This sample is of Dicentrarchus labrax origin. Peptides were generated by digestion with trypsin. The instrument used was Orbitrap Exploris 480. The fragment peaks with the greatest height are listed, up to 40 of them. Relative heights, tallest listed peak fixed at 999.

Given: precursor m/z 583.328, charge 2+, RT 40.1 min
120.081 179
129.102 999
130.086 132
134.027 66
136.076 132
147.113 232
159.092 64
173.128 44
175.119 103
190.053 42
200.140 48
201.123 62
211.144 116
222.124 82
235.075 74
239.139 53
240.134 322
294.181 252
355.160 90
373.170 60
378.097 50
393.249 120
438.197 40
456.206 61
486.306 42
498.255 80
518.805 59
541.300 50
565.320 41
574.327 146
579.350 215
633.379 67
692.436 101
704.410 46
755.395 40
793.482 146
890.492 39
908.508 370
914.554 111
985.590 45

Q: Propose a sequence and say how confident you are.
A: EKDTISVVFK - confident

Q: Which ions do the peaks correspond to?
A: y1-H2O 129.102; y8 908.508; b2-H2O 240.134; y2 294.181; y1 147.113; y5 579.350; imm F 120.081; y7 793.482; precursor-H2O++ 574.327; y1-NH3 130.086; y3 393.249; y6 692.436; b3-H2O 355.160; int IS 201.123; b4-H2O 456.206; b3 373.170; y9++ 518.805; int IS-CO 173.128; b7-H2O 755.395; y8-H2O 890.492

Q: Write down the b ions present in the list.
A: b3.

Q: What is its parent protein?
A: Hephaestin (cp, A0A8C4EIT7), residues 463 to 472.

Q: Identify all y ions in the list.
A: y1, y2, y3, y5, y6, y7, y8 and y9.

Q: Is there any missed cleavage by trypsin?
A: 1 skipped, after K2.